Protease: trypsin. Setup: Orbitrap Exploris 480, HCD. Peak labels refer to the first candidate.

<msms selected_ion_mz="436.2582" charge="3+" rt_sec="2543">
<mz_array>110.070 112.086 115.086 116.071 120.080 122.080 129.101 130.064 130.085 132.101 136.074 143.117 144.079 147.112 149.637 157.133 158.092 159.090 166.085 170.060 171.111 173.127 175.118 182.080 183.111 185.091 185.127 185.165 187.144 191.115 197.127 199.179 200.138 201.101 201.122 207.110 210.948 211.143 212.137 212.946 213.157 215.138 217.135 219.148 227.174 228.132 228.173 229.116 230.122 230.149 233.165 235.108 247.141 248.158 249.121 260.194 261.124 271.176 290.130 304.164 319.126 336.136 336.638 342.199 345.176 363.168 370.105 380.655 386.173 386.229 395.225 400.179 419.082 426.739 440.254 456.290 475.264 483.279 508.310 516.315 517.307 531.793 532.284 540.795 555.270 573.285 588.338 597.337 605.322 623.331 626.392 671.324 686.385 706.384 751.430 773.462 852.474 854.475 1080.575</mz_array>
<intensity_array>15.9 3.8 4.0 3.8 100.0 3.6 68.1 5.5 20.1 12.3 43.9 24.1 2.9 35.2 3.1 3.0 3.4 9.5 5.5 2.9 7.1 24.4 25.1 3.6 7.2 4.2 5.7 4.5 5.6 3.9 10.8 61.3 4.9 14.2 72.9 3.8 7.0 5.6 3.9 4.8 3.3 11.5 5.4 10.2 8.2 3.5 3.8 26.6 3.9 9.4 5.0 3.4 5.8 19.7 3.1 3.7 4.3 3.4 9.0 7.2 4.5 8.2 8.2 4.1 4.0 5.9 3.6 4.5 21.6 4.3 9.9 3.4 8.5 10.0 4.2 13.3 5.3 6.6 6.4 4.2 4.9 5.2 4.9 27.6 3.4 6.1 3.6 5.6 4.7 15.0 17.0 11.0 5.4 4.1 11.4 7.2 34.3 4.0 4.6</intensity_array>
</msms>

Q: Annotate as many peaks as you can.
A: 116.071 -> y2-NH3 2+ | 120.080 -> immonium F | 129.101 -> y1-H2O | 130.085 -> y1-NH3 | 147.112 -> y1 | 199.179 -> a2 | 227.174 -> b2 | 230.149 -> y2-H2O | 248.158 -> y2 | 342.199 -> b3 | 345.176 -> internal-TKD | 395.225 -> y3 | 426.739 -> y7 2+ | 483.279 -> y8 2+ | 508.310 -> y4 | 531.793 -> y9-H2O 2+ | 532.284 -> y9-NH3 2+ | 540.795 -> y9 2+ | 588.338 -> y10-H2O 2+ | 597.337 -> y10 2+ | 605.322 -> y5-H2O | 623.331 -> y5 | 751.430 -> y6 | 852.474 -> y7 | 1080.575 -> y9

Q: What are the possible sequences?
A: LIDITKDIFTK
Match confidence: high
Lower-ranked matches: none close

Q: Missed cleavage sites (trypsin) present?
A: Yes, 1; the enzyme did not cut after K6.

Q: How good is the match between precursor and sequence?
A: The deviation from the calculated m/z of 436.2587 is -1.2 ppm.

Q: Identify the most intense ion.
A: What appears at m/z 120.080 is immonium F, namely the immonium ion of phenylalanine.